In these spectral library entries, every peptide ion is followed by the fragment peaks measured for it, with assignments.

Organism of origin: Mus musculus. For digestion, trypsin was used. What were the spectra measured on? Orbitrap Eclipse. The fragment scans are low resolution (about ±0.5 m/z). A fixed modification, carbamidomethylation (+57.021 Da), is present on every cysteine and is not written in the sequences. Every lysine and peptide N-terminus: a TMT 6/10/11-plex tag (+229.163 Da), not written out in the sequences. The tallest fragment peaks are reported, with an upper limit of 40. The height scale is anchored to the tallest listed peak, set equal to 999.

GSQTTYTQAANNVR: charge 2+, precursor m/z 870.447
229.21	144	?
230.27	999	?
231.19	173	?
259.24	188	a(1)
274.30	164	y(2)
287.23	301	b(1)
343.91	254	?
346.22	329	a(2)
371.19	250	y(3)-NH3
372.24	146	?
374.24	330	b(2)
375.27	141	?
391.29	144	?
474.33	246	a(3)
475.86	407	?
484.46	170	?
485.25	289	b(3)-NH3 or y(4)-NH3
502.37	501	y(4) or b(3)
503.44	198	?
575.31	187	a(4)
584.85	208	?
603.37	273	b(4)
604.42	260	?
644.37	151	y(6)
686.42	185	b(5)-H2O
704.31	425	b(5)
705.39	338	?
840.29	232	?
849.04	244	?
861.95	176	?
867.43	265	b(6)
868.43	293	?
873.39	152	y(8)
968.55	208	b(7)
969.46	185	?
1037.50	228	?
1097.60	224	?
1138.51	182	?
1168.54	150	?
1239.60	269	?
Assignment confidence: 99%